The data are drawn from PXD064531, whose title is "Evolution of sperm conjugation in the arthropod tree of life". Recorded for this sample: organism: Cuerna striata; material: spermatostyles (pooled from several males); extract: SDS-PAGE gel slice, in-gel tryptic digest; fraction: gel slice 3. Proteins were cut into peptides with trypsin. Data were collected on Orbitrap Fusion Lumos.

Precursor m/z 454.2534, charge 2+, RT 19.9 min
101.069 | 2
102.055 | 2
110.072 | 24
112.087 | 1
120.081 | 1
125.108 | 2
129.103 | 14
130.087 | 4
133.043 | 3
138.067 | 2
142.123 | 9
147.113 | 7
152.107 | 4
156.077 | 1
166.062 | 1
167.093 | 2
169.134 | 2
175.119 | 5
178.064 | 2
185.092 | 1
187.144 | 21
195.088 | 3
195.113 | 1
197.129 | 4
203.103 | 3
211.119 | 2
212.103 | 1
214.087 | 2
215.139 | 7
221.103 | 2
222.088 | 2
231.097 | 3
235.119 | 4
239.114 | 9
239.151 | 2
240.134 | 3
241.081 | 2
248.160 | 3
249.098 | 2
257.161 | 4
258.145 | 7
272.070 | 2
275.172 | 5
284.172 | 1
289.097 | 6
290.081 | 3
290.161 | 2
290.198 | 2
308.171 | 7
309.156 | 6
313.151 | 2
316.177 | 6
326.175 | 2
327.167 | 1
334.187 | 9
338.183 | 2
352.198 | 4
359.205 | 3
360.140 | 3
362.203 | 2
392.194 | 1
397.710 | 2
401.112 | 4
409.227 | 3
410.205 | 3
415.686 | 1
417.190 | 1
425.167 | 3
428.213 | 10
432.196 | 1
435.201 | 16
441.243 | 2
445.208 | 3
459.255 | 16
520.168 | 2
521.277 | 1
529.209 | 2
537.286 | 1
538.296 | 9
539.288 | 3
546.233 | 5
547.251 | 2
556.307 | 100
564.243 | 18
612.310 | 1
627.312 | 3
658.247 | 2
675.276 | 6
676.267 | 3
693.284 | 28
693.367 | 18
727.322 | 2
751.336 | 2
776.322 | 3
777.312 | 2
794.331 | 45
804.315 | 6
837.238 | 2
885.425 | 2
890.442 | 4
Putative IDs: {"ITHPPNTK": 0.99}
Modified residues: none | Elemental formula: C40H66N12O12 | Source protein: Fumarylacetoacetase-like C-terminal domain-containing protein (g.39909, A0A1B6GRW8) | Precursor neutral mass: 906.492 Da | Order taken from the database: none
Interpreted peaks: 110.072 [imm. H], 129.103 [y1-H2O], 130.087 [y1-NH3], 147.113 [y1], 187.144 [a2], 195.113 [internal PP], 197.129 [b2-H2O], 211.119 [internal TH-CO], 212.103 [internal PN], 215.139 [b2], 221.103 [internal TH-H2O], 235.119 [internal HP], 239.114 [internal TH], 248.160 [y2], 309.156 [internal PPN], 313.151 [internal PNT], 334.187 [b3-H2O], 338.183 [y6-H2O++], 352.198 [b3], 362.203 [y3], 397.710 [y7++], 410.205 [internal PPNT], 441.243 [y4-H2O], 459.255 [y4], 538.296 [y5-H2O], 556.307 [y5], 693.367 [y6]
Another precursor seems to contribute: LTEEC(+57.02)QK (2+), giving 275.172 [y2], 435.201 [y3], 564.243 [y4], 693.284 [y5], 794.331 [y6]